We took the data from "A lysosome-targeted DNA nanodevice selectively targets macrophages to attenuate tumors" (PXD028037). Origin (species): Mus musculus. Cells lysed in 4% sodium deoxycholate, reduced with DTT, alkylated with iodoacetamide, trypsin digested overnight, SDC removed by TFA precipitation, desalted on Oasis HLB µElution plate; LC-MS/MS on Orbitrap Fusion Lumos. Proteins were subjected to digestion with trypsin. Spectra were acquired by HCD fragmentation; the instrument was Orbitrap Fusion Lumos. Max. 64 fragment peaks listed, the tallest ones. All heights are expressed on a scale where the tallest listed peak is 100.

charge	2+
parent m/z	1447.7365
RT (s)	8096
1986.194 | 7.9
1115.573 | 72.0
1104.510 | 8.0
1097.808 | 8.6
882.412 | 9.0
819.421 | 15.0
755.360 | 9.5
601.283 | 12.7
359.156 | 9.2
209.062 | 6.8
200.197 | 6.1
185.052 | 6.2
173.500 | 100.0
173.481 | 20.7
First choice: ELTQEVAEPEEAIVQIPQAGGENTITK
Confidence: 60%
Other candidates: something else 40%
What each peak is: 1115.573 = y11, 819.421 = y8, 601.283 = b5, 359.156 = int TQE, 882.412 = b8-H2O